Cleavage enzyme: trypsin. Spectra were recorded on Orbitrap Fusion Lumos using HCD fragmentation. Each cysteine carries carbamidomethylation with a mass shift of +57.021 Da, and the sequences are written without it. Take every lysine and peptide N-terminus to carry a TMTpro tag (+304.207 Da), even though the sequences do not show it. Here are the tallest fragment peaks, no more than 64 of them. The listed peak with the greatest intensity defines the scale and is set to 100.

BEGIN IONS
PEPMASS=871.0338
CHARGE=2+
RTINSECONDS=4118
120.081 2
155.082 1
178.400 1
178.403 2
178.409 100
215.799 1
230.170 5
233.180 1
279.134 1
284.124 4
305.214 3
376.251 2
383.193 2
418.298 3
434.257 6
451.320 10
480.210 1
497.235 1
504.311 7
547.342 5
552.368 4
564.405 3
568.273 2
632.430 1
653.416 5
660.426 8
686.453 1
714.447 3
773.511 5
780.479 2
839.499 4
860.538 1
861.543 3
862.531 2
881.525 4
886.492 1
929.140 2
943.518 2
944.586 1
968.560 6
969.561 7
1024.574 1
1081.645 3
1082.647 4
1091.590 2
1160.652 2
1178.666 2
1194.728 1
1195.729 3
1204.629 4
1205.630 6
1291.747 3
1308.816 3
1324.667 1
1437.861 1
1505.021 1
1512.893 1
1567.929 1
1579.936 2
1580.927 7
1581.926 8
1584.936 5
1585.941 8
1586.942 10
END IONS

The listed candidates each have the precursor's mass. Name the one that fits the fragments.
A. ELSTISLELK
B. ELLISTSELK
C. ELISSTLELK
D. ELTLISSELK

B, namely ELLISTSELK. A count of matched b and y ions gives 5 for A, 12 for B, 7 for C and 6 for D.

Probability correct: 99%
Labelled peaks: {"whole tag": 305.214, "b1": 434.257, "y1": 451.320, "b2": 547.342, "y2": 564.405, "a3": 632.430, "b3": 660.426, "b4": 773.511, "y4": 780.479, "b5": 860.538, "y5": 881.525, "y6": 968.560, "y6 13C": 969.561, "y7": 1081.645, "y8": 1194.728}